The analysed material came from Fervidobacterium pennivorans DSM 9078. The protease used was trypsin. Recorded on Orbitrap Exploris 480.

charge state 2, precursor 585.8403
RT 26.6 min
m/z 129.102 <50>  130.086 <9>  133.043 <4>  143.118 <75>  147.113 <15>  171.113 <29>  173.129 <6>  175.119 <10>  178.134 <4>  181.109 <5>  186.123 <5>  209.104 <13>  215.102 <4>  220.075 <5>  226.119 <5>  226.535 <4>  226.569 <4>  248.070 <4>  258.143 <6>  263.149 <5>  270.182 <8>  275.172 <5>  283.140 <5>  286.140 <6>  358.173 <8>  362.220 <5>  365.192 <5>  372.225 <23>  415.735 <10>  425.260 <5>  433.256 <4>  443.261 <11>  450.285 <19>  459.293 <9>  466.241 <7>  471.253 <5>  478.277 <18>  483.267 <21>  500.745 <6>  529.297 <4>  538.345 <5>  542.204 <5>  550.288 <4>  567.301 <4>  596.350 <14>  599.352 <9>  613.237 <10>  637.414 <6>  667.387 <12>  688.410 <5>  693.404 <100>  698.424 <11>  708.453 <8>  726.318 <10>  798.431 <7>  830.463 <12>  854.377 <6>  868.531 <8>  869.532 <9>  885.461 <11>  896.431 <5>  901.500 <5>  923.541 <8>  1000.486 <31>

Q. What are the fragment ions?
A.
693.404	y6+
143.118	a2+
171.113	b2+
483.267	y4+
450.285	a5+
478.277	b5+
596.350	y5+
209.104	internal AH
830.463	y7+
415.735	y7++
175.119	y1+
270.182	b3+
466.241	y4-NH3+
901.500	y8+
181.109	internal AH-CO
688.410	b7+
365.192	internal GVAH
529.297	y10++

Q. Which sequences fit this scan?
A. IGVAHPLPPNR [0.99]
Apparently also in the isolation window: AVDSMAHALQK/2 at m/z 585.80, with y1+ 147.113, y2+ 275.172, b3+ 286.140, y4+ 459.293, y6+ 667.387, y7+ 798.431, y8+ 885.461, b9+ 896.431, y9+ 1000.486